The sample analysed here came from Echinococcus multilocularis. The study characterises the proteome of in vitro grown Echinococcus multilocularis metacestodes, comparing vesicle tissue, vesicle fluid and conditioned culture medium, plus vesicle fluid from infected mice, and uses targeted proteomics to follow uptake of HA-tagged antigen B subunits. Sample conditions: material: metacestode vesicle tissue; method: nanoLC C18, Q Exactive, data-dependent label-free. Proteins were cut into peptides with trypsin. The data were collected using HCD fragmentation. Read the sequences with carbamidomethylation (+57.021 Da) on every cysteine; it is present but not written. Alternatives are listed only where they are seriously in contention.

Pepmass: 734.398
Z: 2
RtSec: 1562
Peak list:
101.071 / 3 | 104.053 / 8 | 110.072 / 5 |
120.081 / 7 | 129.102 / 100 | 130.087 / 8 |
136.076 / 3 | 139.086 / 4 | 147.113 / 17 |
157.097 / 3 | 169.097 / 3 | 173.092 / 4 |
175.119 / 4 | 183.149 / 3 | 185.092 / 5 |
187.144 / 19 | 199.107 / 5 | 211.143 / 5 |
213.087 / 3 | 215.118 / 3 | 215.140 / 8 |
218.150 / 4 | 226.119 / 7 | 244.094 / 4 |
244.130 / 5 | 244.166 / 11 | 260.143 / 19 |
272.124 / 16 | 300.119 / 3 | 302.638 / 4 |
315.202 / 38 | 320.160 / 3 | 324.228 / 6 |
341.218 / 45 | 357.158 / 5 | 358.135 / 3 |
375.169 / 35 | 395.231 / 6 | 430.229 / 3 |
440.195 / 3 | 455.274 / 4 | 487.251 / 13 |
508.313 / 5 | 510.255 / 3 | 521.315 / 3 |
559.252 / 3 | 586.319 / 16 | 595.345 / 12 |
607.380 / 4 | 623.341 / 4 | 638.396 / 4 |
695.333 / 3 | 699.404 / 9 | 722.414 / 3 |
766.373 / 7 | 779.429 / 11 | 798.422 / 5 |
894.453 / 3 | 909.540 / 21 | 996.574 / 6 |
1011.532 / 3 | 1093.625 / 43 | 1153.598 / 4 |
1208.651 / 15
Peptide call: MKDPSPLIVGDPAK (very strong, 99%)
Modifications: none
Calculated monoisotopic mass: 1466.7803 Da
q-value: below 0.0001
Protein: glutamine--tRNA ligase (EmuJ_000248300, A0A087W1R7)
Protein positions: 1-14
Precursor neutral mass: 1466.781 Da
Peak identities:
147.113  y1
218.150  y2
315.202  y3
430.229  y4
487.251  y5
586.319  y6
699.404  y7
909.540  y9
455.274  y9²⁺
996.574  y10
1093.625  y11
1208.651  y12
260.143  b2
375.169  b3
559.252  b5
1153.598  b11
129.102  y1-H2O
130.087  y1-NH3
357.158  b3-H2O
157.097  internal VG
169.097  internal PA
183.149  internal PL-CO
185.092  internal PS
211.143  internal PL
213.087  internal DP
244.130  internal KD
272.124  internal VGD
300.119  internal DPS
324.228  internal PLI
395.231  internal PSPL
508.313  internal PSPLI
595.345  internal PLIVGD
607.380  internal PSPLIV
104.053  imm. M